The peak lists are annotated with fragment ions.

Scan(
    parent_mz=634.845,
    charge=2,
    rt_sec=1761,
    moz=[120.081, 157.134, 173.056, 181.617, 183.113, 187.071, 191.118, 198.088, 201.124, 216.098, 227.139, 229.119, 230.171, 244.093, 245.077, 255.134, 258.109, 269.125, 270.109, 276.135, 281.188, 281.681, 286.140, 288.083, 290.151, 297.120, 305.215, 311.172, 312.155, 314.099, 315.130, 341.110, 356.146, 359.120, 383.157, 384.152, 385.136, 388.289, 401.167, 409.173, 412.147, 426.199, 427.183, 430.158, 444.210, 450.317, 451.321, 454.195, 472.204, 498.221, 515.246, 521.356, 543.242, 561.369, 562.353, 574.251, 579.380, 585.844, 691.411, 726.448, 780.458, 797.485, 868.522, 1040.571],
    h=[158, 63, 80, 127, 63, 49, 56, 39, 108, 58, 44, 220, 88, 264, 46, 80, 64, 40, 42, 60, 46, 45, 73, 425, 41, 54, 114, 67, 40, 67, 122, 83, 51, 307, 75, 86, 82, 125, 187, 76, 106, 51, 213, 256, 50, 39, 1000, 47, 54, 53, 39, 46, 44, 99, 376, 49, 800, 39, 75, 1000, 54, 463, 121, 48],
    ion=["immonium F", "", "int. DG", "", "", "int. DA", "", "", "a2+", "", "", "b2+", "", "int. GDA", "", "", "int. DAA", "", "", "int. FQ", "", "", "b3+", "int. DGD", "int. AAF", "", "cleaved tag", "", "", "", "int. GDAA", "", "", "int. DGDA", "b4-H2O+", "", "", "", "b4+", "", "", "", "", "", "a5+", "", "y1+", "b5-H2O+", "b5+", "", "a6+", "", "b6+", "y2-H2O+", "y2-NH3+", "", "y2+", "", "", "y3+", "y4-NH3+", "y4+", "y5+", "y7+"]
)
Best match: LDGDAAFQK[TMTpro]
Posterior probability: 99%
Chemical formula: C50[13C]7H90N12[15N]2O18; Bonds covered: 7 of 8; From protein: Ankyrin-2 (Ank2, Q8C8R3); Taxon: Mus musculus; Measured neutral mass: 1267.675 Da; Order not shown by the fragments: L1-D2

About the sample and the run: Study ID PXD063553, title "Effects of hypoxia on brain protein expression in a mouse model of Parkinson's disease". Species: Mus musculus. Sample conditions: strain: C57BL/6J; material: substantia nigra; extract: phosphopeptide enrichment (Fe-NTA); method: TMTpro multiplex, Orbitrap LC-MS/MS; mixed conditions: alpha-synuclein monomer or preformed fibril injection, normoxia (21% oxygen) or hypoxia (11% oxygen). Protein cleavage by trypsin. These are HCD spectra.